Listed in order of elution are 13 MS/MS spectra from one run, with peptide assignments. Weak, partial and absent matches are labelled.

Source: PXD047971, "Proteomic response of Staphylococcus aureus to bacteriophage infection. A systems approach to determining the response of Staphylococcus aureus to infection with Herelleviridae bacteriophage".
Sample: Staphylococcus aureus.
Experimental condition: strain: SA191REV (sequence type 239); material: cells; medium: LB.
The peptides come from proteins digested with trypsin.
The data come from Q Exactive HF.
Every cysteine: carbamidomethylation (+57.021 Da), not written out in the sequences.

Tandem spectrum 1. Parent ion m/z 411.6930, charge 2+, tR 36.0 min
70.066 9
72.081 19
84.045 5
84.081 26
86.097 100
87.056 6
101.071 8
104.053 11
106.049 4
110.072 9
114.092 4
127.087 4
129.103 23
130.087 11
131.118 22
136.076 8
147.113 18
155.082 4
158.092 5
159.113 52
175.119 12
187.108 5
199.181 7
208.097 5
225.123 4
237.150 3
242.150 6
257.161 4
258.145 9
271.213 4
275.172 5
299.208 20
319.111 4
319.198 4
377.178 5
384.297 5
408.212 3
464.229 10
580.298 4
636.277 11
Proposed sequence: SVGDMASR
Confidence: 0.40
Observed mass: 821.371 Da
Annotated peaks: 159.113 a2; 72.081 immonium V; 175.119 y1; 636.277 y6; 104.053 immonium M; 464.229 y4; 187.108 b2; 158.092 y1-17

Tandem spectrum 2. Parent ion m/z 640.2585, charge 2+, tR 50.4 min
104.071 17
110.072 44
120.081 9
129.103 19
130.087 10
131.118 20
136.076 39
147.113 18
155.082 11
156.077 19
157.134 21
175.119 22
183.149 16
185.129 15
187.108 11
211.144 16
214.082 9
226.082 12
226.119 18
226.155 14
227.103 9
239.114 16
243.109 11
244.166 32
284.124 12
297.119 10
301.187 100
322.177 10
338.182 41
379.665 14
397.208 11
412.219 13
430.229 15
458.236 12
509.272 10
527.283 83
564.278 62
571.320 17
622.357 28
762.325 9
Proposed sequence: LCEDPQYMSH
Confidence: 0.45
Observed mass: 1278.502 Da
Annotated peaks: 110.072 immonium H; 136.076 immonium Y; 156.077 y1; 243.109 y2; 762.325 y6

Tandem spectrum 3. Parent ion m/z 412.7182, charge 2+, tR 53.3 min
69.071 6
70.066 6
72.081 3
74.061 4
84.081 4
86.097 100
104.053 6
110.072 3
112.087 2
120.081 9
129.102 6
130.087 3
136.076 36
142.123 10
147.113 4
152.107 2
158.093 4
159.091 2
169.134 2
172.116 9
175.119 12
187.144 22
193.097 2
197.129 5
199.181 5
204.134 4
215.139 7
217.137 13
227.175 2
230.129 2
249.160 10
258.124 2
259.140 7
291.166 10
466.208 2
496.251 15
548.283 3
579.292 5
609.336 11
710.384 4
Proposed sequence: YIAWSGK
Confidence: 0.60
Observed mass: 823.422 Da
Annotated peaks: 86.097 immonium L/I; 136.076 immonium Y; 291.166 y3; 249.160 a2; 259.140 b2-18; 129.102 y1-18; 204.134 y2; 84.081 immonium K-17; 147.113 y1; 548.283 y5; 130.087 y1-17; 159.091 immonium W; 230.129 int(AW-28); 258.124 int(AW)

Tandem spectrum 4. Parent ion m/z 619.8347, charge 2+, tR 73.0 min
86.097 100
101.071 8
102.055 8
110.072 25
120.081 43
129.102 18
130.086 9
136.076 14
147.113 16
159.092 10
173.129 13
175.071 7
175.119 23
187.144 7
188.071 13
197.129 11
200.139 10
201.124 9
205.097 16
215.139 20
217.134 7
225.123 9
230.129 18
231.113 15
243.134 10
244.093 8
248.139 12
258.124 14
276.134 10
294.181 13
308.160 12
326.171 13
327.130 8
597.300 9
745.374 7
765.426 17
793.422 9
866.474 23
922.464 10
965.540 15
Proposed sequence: SSITVNETIFK
Confidence: 0.55
Observed mass: 1237.655 Da
Annotated peaks: 86.097 immonium L/I; 120.081 immonium F; 129.102 y1-18; 147.113 y1; 294.181 y2; 130.086 y1-17; 102.055 immonium E; 175.071 b2

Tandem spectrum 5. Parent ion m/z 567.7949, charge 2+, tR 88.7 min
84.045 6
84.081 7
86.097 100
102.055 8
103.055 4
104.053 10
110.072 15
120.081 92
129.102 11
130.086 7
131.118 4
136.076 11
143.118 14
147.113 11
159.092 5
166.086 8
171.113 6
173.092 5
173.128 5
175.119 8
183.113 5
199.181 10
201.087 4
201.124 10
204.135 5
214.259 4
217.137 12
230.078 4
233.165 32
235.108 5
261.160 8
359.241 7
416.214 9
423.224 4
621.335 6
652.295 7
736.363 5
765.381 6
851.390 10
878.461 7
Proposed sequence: GLIDDFDIAR
Confidence: 0.85
Molecular formula: C50H79N13O17 | Monoisotopic mass: 1133.5717 Da | Protein: Cell division protein FtsA (ftsA, P63764) | Position in protein: 44-53 | Observed mass: 1133.575 Da
Annotated peaks: 86.097 immonium L/I; 120.081 immonium F; 143.118 a2; 851.390 y7; 175.119 y1; 359.241 y3; 171.113 b2; 621.335 y5; 736.363 y6

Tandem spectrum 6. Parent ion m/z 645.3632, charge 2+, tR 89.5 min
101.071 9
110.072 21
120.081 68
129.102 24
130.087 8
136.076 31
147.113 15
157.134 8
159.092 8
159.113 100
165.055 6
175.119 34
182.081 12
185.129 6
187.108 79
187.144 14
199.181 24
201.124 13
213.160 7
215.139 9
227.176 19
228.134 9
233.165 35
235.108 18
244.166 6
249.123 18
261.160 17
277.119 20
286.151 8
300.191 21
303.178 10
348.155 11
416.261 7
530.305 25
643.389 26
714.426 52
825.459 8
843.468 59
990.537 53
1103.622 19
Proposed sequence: SVLFEAINLQR
Confidence: 0.99
Molecular formula: C58H96N16O17 | Monoisotopic mass: 1288.7139 Da | Protein: Large ribosomal subunit protein uL4 (rplD, P61058) | Position in protein: 31-41 | Observed mass: 1288.712 Da
Annotated peaks: 159.113 a2; 187.108 b2; 120.081 immonium F; 843.468 y7; 990.537 y8; 714.426 y6; 233.165 int(LF-28); 175.119 y1; 643.389 y5; 530.305 y4; 300.191 b3; 277.119 int(FE); 1103.622 y9; 249.123 int(FE-28); 261.160 int(LF); 348.155 int(FEA); 303.178 y2; 101.071 immonium Q; 228.134 int(IN); 286.151 y2-17; 825.459 y7-18; 157.134 int(AI-28); 416.261 y3; 213.160 int(VL); 185.129 int(AI)

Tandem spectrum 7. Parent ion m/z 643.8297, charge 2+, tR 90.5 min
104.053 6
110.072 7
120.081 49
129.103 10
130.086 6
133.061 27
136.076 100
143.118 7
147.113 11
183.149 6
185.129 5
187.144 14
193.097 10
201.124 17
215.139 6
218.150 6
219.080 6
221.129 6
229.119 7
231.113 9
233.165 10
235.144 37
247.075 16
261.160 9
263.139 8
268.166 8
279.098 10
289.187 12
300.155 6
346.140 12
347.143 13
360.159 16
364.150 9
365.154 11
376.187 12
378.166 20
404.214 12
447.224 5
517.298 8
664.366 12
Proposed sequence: VYDMIFIDAAK selected as M+1
Confidence: 0.99
Molecular formula: C60H92N12O17S | Monoisotopic mass: 1284.6424 Da | Observed mass: 1285.645 Da (M+1 peak)
Annotated peaks: 136.076 immonium Y; 120.081 immonium F; 235.144 a2; 378.166 b3; 201.124 y2-17; 360.159 b3-18; 247.075 int(DM); 404.214 y4; 664.366 y6; 289.187 y3; 376.187 int(FID); 147.113 y1; 129.103 y1-18; 279.098 int(YD); 233.165 int(IF-28); 261.160 int(IF); 517.298 y5; 263.139 b2; 229.119 int(ID); 218.150 y2; 130.086 y1-17; 219.080 int(DM-28); 104.053 immonium M; 300.155 int(IDA); 447.224 int(FIDA)

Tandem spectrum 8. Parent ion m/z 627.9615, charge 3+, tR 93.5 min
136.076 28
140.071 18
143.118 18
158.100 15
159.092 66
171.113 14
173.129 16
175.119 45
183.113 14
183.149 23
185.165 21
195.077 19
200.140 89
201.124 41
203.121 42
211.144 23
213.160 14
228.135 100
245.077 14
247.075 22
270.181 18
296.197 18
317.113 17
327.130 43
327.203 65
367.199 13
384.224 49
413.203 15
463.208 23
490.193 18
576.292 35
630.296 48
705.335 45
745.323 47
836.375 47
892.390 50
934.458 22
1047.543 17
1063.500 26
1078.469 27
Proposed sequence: MVPNDYVGAVMELCQR
Confidence: 0.90
Molecular formula: C79H128N22O25S3 | Monoisotopic mass: 1880.8583 Da | Protein: Elongation factor 4 (lepA, P65271) | Position in protein: 418-433 | Observed mass: 1880.863 Da
Annotated peaks: 228.135 int(VGA); 327.203 int(VGAV); 836.375 y6; 175.119 y1; 705.335 y5; 327.130 int(PND); 203.121 a2; 576.292 y4; 136.076 immonium Y; 1063.500 y9; 463.208 y3; 490.193 int(PNDY)

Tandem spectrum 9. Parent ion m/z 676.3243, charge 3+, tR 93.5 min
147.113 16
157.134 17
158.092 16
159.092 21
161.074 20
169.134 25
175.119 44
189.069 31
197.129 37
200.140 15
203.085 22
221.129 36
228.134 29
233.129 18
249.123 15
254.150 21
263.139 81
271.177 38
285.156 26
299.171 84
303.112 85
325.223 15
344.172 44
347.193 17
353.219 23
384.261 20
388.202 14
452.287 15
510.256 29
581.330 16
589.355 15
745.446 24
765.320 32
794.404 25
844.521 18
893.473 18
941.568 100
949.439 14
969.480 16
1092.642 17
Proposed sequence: TFEDEANDVLVNAVYAEK
Confidence: 0.90
Molecular formula: C89H135N21O33 | Monoisotopic mass: 2025.9531 Da | Protein: Septation ring formation regulator EzrA (ezrA, P64002) | Position in protein: 487-504 | Observed mass: 2025.951 Da
Annotated peaks: 221.129 a2; 510.256 y4; 794.404 y7; 893.473 y8; 347.193 y3; 147.113 y1; 249.123 b2

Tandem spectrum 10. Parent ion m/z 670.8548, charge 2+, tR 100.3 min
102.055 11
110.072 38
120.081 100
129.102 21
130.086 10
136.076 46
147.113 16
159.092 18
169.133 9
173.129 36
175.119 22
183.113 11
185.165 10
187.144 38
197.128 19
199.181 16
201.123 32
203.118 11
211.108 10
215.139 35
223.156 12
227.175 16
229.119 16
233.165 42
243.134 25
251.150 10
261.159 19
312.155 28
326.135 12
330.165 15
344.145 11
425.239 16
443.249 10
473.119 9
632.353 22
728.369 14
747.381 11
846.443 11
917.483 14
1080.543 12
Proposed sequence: LFYAVDWASLR
Confidence: 0.99
Molecular formula: C65H93N15O16 | Monoisotopic mass: 1339.6925 Da | Protein: Coproheme decarboxylase (chdC, Q99W24) | Position in protein: 16-26 | Observed mass: 1339.695 Da
Annotated peaks: 120.081 immonium F; 136.076 immonium Y; 233.165 a2; 632.353 y5; 175.119 y1; 261.159 b2; 159.092 immonium W; 917.483 y8; 1080.543 y9; 747.381 y6; 846.443 y7

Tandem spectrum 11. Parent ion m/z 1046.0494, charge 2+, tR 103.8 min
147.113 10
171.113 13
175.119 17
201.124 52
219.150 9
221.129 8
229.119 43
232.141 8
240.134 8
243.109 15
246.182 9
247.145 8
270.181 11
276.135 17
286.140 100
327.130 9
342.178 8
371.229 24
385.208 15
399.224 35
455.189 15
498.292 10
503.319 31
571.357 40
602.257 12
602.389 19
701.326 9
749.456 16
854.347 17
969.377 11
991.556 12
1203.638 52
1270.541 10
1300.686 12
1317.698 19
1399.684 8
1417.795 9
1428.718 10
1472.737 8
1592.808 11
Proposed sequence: DIGIVFQNPDNQFVGSIVK selected as M+1
Confidence: 0.99
Molecular formula: C95H148N24O29 | Monoisotopic mass: 2089.0844 Da | Protein: Energy-coupling factor transporter ATP-binding protein EcfA1 (ecfA1, Q99S47) | Position in protein: 84-102 | Observed mass: 2090.084 Da (M+1 peak)
Annotated peaks: 286.140 b3; 1203.638 y11; 201.124 a2; 229.119 b2; 399.224 b4; 503.319 y5; 371.229 a4; 602.389 y6; 276.135 int(FQ); 749.456 y7; 243.109 int(QN); 455.189 int(QNPD); 171.113 int(IG); 991.556 y9; 602.257 int(PDNQF); 270.181 int(GIV); 1592.808 y14; 498.292 b5; 147.113 y1; 1428.718 y13-17; 246.182 y2; 327.130 int(NPD); 701.326 int(PDNQFV); 219.150 int(VF-28); 247.145 int(VF)

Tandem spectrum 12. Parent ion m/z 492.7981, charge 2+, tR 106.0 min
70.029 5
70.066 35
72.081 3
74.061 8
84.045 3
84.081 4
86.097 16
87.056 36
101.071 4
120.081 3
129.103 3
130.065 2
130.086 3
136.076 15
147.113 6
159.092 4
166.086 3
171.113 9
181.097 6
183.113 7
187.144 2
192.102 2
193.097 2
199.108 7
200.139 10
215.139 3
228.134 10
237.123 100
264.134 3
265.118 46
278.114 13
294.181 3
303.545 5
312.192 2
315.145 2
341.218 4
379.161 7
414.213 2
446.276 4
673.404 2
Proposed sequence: PTIVQWLK
Confidence: 0.30
Observed mass: 983.582 Da
Annotated peaks: 70.066 immonium P; 86.097 immonium L/I; 171.113 a2; 74.061 immonium T; 199.108 b2; 147.113 y1; 181.097 b2-18; 446.276 y3; 159.092 immonium W; 101.071 immonium Q; 84.081 immonium K-17; 341.218 int(IVQ); 84.045 immonium Q-17; 72.081 immonium V; 294.181 b3-18; 130.086 y1-17; 129.103 y1-18; 673.404 y5; 312.192 b3; 414.213 int(VQW)

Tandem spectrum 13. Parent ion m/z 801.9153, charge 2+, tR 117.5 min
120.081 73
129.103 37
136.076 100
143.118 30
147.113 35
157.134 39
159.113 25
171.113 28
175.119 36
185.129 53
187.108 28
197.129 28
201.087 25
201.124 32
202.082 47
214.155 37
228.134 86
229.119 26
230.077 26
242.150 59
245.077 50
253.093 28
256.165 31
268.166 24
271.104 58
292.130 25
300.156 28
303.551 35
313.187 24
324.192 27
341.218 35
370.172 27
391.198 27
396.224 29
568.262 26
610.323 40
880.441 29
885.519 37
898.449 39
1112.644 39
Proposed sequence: QLVDEIAEVLSNSVS
Confidence: 0.55
Observed mass: 1601.816 Da
Annotated peaks: 242.150 b2; 898.449 b8; 214.155 a2; 341.218 b3; 880.441 b8-18; 187.108 y2-18; 324.192 b3-17; 568.262 b5-17